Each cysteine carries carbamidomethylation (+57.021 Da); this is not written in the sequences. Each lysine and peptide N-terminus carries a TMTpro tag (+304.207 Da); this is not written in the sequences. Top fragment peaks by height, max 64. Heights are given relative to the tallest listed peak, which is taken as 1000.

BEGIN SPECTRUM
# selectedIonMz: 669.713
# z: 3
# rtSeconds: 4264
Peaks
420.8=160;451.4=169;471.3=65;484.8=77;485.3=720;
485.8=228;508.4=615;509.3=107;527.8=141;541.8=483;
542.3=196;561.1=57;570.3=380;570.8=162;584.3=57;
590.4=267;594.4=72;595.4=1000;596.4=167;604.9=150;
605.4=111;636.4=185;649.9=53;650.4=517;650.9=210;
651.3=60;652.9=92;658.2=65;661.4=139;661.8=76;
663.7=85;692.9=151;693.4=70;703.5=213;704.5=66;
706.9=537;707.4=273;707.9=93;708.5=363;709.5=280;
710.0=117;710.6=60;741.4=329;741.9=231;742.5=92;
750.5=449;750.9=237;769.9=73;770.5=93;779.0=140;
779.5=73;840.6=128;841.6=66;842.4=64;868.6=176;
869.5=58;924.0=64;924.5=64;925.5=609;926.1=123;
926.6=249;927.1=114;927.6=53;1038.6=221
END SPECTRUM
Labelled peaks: 451.4 y1, 508.4 y2, 595.4 y3, 708.5 y4, 868.6 y5, 925.5 y6, 1038.6 y7, 584.3 y8(2+), 652.9 y9(2+), 590.4 b3, 703.5 b4, 840.6 b5, 420.8 b5(2+), 485.3 b6(2+), 541.8 b7(2+), 570.3 b8(2+), 650.4 b9(2+), 706.9 b10(2+), 750.5 b11(2+), 779.0 b12(2+), 741.4 b11-H2O(2+), 769.9 b12-H2O(2+), 663.7 precursor-H2O(3+), 509.3 y2 M+1, 596.4 y3 M+1, 704.5 b4 M+1, 841.6 b5 M+1, 869.5 y5 M+1
Ranked matches:
1. VGEIHEIGCLSGK [very high]
Modifications: only the fixed ones | Molecular formula: C75[13C]14H149N19[15N]4O26S | Bonds covered: 10 of 12 | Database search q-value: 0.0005 | Source protein: Beta-defensin (EGK_02552, A0A8J8XVF9) | Protein positions: 38-50 | Species: Macaca mulatta | Observed mass: 2006.117 Da

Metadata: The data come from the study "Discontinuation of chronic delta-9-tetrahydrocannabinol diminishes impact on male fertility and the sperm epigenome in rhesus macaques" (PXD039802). Organism of origin: Macaca mulatta. Recorded for this sample: run type: fraction series; material: seminal fluid; mixed conditions: pre-THC, moderate THC, heavy THC and post-discontinuation samples plus pooled reference. Enzyme: trypsin. Note that the instrument was Orbitrap Fusion. Low-resolution MS/MS; allow 0.5 m/z on fragment masses.